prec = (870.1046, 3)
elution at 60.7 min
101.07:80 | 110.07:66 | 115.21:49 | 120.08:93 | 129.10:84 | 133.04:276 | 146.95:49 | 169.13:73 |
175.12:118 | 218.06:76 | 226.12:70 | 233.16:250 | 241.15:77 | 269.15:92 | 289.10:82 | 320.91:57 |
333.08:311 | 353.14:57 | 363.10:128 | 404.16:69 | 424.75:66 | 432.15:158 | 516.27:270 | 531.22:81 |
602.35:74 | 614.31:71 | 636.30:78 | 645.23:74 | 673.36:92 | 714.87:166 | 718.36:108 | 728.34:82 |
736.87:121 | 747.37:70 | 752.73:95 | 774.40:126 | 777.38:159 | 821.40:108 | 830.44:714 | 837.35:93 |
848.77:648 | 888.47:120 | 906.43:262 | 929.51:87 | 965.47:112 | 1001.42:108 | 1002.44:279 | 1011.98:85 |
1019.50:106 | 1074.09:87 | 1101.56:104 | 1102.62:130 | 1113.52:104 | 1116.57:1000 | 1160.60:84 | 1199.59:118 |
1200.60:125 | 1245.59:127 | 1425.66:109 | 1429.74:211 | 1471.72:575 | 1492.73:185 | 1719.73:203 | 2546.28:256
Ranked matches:
1. AGC[Carbamidomethyl]PLHGKPVTVQM[Oxidation]PLEFNPQSGK: highly likely
Calculated monoisotopic mass: 2607.2938 Da
Precursor error: -0.7 ppm
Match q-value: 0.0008
What each peak is:
101.07  a2
110.07  Imm-H
120.08  Imm-F
129.10  y1-H2O
133.04  Imm-C(cam)
289.10  b3
516.27  y5
636.30  b6
673.36  b13 2+
736.87  y13-H2O 2+
777.38  y7
821.40  b8
848.77  p-CH4SO 3+
906.43  y8
1019.50  y9
1101.56  b11-NH3
1116.57  y10
1160.60  y21 2+
1200.60  b12-NH3
1245.59  y11-H2O
1492.73  b14

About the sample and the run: Sample organism: Drosophila melanogaster. Enzyme: trypsin. Acquisition instrument: Q Exactive.